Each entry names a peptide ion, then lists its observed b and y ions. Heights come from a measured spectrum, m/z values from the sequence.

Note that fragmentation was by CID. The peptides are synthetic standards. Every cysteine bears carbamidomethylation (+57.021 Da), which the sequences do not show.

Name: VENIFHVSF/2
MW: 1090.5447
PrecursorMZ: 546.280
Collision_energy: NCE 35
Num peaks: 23
166.086 22 y_1
229.118 29 b_2
245.126 1 y_4++
253.118 26 y_2
318.661 1 y_5++
343.161 22 b_3
352.187 6 y_3
370.690 2 b_6++
375.203 2 y_6++
420.224 9 b_7++
432.224 10 y_7++
456.245 35 b_4
463.740 100 b_8++
489.246 37 y_4
496.745 10 y_8++
603.314 7 b_5
636.314 66 y_5
740.373 13 b_6
749.398 18 y_6
839.441 39 b_7
863.441 83 y_7
926.473 43 b_8
992.484 7 y_8

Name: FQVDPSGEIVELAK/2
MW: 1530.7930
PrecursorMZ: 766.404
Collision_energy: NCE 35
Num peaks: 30
218.150 1 y_2
276.134 33 b_2
331.234 2 y_3
375.203 10 b_3
401.239 1 y_7++
460.277 5 y_4
473.266 3 y_9++
490.230 24 b_4
521.793 4 y_10++
559.345 3 y_5
579.306 1 y_11++
587.282 1 b_5
628.840 2 y_12++
672.429 5 y_6
674.314 3 b_6
692.870 3 y_13++
731.336 1 b_7
801.472 1 y_7
858.493 5 y_8
860.378 3 b_8
945.525 4 y_9
973.463 4 b_9
1042.578 100 y_10
1072.531 5 b_10
1157.605 66 y_11
1201.573 3 b_11
1256.673 71 y_12
1314.658 3 b_12
1384.732 1 y_13
1385.695 4 b_13

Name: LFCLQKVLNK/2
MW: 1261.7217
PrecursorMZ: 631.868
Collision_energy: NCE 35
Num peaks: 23
261.156 28 y_2
261.160 28 b_2
301.205 1 y_5++
365.235 1 y_6++
374.240 22 y_3
395.718 1 b_6++
421.190 31 b_3
445.252 3 b_7++
473.308 21 y_4
501.792 100 y_8++
501.794 100 b_8++
534.274 9 b_4
575.326 97 y_9++
601.403 42 y_5
662.333 13 b_5
729.462 29 y_6
790.428 8 b_6
842.546 37 y_7
889.496 38 b_7
1002.576 85 y_8
1002.581 85 b_8
1116.623 19 b_9
1149.645 1 y_9

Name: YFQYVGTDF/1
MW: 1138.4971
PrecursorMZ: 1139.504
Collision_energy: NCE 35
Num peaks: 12
382.161 1 y_3
439.182 17 y_4
439.198 17 b_3
538.251 19 y_5
602.261 26 b_4
701.314 100 y_6
701.329 100 b_5
758.351 18 b_6
829.373 11 y_7
859.398 30 b_7
974.425 62 b_8
976.441 1 y_8

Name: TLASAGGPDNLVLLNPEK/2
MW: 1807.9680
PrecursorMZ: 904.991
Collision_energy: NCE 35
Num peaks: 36
276.155 2 y_2
286.176 3 b_3
373.208 51 y_3
444.245 11 b_5
487.251 76 y_4
501.267 5 b_6
520.311 1 y_9++
558.288 5 b_7
600.335 29 y_5
626.351 7 y_11++
654.862 5 y_12++
655.341 1 b_8
683.372 4 y_13++
713.419 72 y_6
718.891 11 y_14++
762.407 31 y_15++
770.368 10 b_9
797.925 43 y_16++
812.488 28 y_7
854.467 13 y_17++
884.411 9 b_10
925.572 9 y_8
997.495 15 b_11
1039.615 14 y_9
1096.563 30 b_12
1154.642 2 y_10
1209.647 12 b_13
1251.694 57 y_11
1308.716 58 y_12
1322.731 37 b_14
1365.737 100 y_13
1436.774 65 y_14
1523.806 9 y_15
1533.827 1 b_16
1594.844 3 y_16
1662.870 7 b_17

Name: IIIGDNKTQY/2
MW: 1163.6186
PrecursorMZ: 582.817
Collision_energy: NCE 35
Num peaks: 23
182.081 7 y_1
227.175 40 b_2
310.140 6 y_2
327.166 1 y_5++
340.259 9 b_3
377.727 1 b_7++
397.281 3 b_4
411.187 3 y_3
428.250 1 b_8++
469.733 97 y_8++
492.280 44 b_9++
512.308 5 b_5
526.275 6 y_9++
539.282 2 y_4
626.351 2 b_6
653.325 7 y_5
754.446 5 b_7
768.352 10 y_6
825.374 52 y_7
855.493 14 b_8
938.458 100 y_8
983.552 28 b_9
1051.542 1 y_9

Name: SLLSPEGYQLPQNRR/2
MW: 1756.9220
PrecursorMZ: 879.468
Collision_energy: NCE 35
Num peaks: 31
314.207 4 b_3
331.220 1 y_2
401.239 4 b_4
445.263 1 y_3
456.262 1 y_7++
498.292 2 b_5
537.794 3 y_8++
566.305 100 y_9++
573.322 2 y_4
627.335 5 b_6
670.374 25 y_5
679.352 27 y_11++
684.356 2 b_7
722.868 21 y_12++
779.410 17 y_13++
783.458 5 y_6
792.412 2 b_14++
847.420 53 b_8
911.517 2 y_7
975.478 9 b_9
1074.580 1 y_8
1088.562 6 b_10
1131.602 6 y_9
1185.615 1 b_11
1260.644 1 y_10
1313.674 1 b_12
1357.697 5 y_11
1427.717 10 b_13
1444.729 1 y_12
1557.813 1 y_13
1583.818 10 b_14

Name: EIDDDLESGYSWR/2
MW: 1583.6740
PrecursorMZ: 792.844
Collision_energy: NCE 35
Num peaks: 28
243.134 2 b_2
358.161 2 b_3
361.198 10 y_2
378.177 1 y_6++
448.230 58 y_3
473.188 3 b_4
499.241 1 y_8++
556.754 1 y_9++
588.215 10 b_5
611.294 18 y_4
614.267 1 y_10++
668.315 42 y_5
671.781 4 y_11++
701.299 15 b_6
728.323 2 y_12++
755.347 100 y_6
830.341 21 b_7
884.390 61 y_7
917.373 10 b_8
974.395 5 b_9
997.474 19 y_8
1112.501 10 y_9
1137.458 26 b_10
1224.490 6 b_11
1227.528 8 y_10
1342.555 20 y_11
1410.570 4 b_12
1455.639 1 y_12

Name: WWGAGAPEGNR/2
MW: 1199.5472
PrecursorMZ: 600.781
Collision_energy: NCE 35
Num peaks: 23
175.119 1 y_1
286.643 1 y_5++
289.162 1 y_2
322.162 1 y_6++
346.183 6 y_3
373.166 32 b_2
386.191 1 y_8++
430.187 9 b_3
475.226 1 y_4
501.224 14 b_4
507.741 4 y_10++
558.246 5 b_5
572.279 72 y_5
629.283 22 b_6
643.316 8 y_6
700.337 33 y_7
726.336 1 b_7
771.374 10 y_8
828.396 100 y_9
855.378 1 b_8
912.400 1 b_9
1014.475 3 y_10
1026.443 1 b_10

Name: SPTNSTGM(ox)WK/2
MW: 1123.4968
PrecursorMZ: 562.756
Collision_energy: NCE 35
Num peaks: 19
185.092 18 b_2
286.140 11 b_3
333.192 31 y_2
363.168 1 y_6++
400.183 19 b_4
470.713 50 y_8++
480.228 11 y_3
487.215 19 b_5
519.240 98 y_9++
537.249 83 y_4
588.262 5 b_6
638.297 67 y_5
645.284 3 b_7
725.329 100 y_6
792.319 7 b_8
839.372 89 y_7
940.419 72 y_8
978.399 14 b_9
1037.472 1 y_9

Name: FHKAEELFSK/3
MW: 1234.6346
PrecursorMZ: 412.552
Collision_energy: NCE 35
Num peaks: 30
143.071 1 b_2++
147.113 4 y_1
191.110 1 y_3++
207.118 1 b_3++
234.145 7 y_2
242.637 1 b_4++
247.652 3 y_4++
285.135 21 b_2
307.158 4 b_5++
312.174 1 y_5++
371.680 7 b_6++
376.695 1 y_6++
381.213 22 y_3
412.213 1 y_7++
413.230 1 b_3
428.222 7 b_7++
476.261 30 y_8++
484.267 2 b_4
494.297 16 y_4
501.756 12 b_8++
544.790 100 y_9++
545.272 100 b_9++
613.309 3 b_5
623.340 10 y_5
742.352 3 b_6
752.383 2 y_6
823.420 7 y_7
855.436 3 b_7
951.515 1 y_8
1002.504 1 b_8

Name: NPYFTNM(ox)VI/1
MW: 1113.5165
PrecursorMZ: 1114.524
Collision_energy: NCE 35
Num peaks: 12
375.166 4 b_3
378.206 2 y_3
492.249 4 y_4
522.235 8 b_4
593.296 10 y_5
623.282 11 b_5
737.325 10 b_6
740.365 26 y_6
884.361 32 b_7
903.428 17 y_7
983.429 100 b_8
1000.481 43 y_8

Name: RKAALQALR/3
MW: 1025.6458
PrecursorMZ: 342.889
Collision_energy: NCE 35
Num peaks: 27
143.105 2 b_2++
144.605 1 y_2++
175.119 22 y_1
178.624 1 b_3++
180.124 1 y_3++
214.142 4 b_4++
244.153 6 y_4++
270.684 36 b_5++
285.203 5 b_2
288.203 24 y_2
300.695 7 y_5++
334.714 13 b_6++
336.214 49 y_6++
356.240 17 b_3
359.240 100 y_3
370.232 6 b_7++
371.732 1 y_7++
426.774 3 b_8++
427.278 22 b_4
435.780 4 y_8++
487.299 65 y_4
540.362 14 b_5
600.383 4 y_5
668.420 1 b_6
671.420 1 y_6
739.457 1 b_7
742.457 1 y_7